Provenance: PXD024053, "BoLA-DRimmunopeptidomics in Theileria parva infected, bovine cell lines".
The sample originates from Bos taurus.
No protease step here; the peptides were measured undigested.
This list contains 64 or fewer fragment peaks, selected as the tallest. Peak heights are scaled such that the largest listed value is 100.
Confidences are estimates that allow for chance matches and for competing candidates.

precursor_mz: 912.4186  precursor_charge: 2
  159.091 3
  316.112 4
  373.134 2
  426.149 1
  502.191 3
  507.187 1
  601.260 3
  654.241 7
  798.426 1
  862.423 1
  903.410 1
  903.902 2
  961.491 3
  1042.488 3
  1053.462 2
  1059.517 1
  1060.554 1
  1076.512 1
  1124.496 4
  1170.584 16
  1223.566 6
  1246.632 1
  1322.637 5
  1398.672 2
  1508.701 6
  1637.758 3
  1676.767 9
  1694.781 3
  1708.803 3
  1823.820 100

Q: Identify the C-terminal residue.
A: It is glutamate (E).

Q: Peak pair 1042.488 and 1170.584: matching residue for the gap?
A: With a residue mass of 128.095, lysine (K) matches the gap of 128.096.

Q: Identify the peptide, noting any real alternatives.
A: DAEWVVARDKPMYDE
Posterior probability: 99%

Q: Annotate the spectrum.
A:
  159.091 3 W immonium
  316.112 4 b3+
  373.134 2 none
  426.149 1 y3+
  502.191 3 b4+
  507.187 1 internal PMYD
  601.260 3 b5+
  654.241 7 y5+
  798.426 1 none
  862.423 1 none
  903.410 1 prec-H2O++
  903.902 2 prec-NH3++
  961.491 3 none
  1042.488 3 b9+
  1053.462 2 y8+
  1059.517 1 none
  1060.554 1 none
  1076.512 1 none
  1124.496 4 y9+
  1170.584 16 b10+
  1223.566 6 y10+
  1246.632 1 none
  1322.637 5 y11+
  1398.672 2 b12+
  1508.701 6 y12+
  1637.758 3 y13+
  1676.767 9 b14+
  1694.781 3 none
  1708.803 3 y14+
  1823.820 100 prec+

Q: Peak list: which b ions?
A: b3, b4, b5, b9, b10, b12 and b14.